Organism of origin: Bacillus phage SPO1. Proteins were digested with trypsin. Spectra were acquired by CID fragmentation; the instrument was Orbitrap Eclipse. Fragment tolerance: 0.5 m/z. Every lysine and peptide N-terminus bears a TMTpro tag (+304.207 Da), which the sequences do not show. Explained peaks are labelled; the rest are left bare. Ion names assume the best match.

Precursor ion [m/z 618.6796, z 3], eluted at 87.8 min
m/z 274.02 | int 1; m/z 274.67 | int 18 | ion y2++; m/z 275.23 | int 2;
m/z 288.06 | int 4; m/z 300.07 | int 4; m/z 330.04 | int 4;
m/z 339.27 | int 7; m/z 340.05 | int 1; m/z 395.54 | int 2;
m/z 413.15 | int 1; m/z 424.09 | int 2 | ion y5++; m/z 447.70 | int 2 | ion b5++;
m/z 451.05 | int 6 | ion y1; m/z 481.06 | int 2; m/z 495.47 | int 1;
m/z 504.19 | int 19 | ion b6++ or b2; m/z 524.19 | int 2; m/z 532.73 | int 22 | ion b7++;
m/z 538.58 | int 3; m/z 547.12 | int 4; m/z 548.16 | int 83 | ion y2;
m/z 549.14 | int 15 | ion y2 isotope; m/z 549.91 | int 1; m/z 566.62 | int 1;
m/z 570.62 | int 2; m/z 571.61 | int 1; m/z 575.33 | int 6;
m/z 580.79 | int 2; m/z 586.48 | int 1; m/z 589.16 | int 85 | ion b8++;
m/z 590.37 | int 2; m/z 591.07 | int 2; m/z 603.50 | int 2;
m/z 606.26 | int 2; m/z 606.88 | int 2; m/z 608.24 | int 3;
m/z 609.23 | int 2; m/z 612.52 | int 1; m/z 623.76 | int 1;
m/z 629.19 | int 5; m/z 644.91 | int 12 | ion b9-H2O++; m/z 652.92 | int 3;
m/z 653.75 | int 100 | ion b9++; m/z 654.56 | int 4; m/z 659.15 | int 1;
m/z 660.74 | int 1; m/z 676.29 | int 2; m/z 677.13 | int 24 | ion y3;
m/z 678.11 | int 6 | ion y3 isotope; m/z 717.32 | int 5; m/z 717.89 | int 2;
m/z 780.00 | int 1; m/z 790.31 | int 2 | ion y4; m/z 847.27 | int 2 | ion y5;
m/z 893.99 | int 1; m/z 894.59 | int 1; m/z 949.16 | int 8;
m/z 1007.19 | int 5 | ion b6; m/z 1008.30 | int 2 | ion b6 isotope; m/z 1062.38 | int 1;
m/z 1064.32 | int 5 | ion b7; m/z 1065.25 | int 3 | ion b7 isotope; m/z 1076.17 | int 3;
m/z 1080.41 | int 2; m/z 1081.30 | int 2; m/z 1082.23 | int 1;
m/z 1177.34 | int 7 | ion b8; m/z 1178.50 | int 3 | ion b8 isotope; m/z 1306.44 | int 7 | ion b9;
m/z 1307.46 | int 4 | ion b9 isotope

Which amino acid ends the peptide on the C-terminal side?
Lysine (K)

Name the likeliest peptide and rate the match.
QAM(ox)ENLGIEPK
Estimated confidence: confident, 99%